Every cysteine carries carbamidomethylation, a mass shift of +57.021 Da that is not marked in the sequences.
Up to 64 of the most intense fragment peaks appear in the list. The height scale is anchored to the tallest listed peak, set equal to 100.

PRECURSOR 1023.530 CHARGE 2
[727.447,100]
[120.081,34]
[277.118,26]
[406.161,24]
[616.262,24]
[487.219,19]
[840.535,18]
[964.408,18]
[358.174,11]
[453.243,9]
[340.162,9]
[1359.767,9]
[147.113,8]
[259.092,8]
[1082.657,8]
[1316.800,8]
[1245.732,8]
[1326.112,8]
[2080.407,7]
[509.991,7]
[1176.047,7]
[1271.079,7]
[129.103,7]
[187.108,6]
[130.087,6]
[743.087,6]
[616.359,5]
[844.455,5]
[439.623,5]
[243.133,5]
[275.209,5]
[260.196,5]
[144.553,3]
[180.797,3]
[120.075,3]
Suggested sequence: (pyro)-QVFEEANYEIIPNQIKK
Estimated probability: 0.99
PTMs: cyclisation to pyroglutamate on the N-terminus
Elemental formula: C94H144N22O29
Calculated mass: 2045.0470 Da
Share of listed intensity explained: 80%
Cleavages seen: 10 of 16
Ions assigned: 120.081 (imm. F) | 129.103 (y1-H2O) | 130.087 (y1-NH3) | 147.113 (y1) | 243.133 (internal EI) | 259.092 (internal EE) | 275.209 (y2) | 277.118 (internal FE) | 340.162 (b3-H2O) | 358.174 (b3) | 406.161 (internal FEE) | 453.243 (internal IPNQ) | 487.219 (b4) | 616.262 (b5) | 727.447 (y6) | 840.535 (y7) | 964.408 (b8) | 1082.657 (y9) | 1245.732 (y10) | 1359.767 (y11)

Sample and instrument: The biological source of the sample is Homo sapiens. Sample conditions: strain: HEK293T; material: cells; method: Q Exactive, data-dependent MS/MS. The proteins had been digested by trypsin. The spectra were recorded with HCD fragmentation.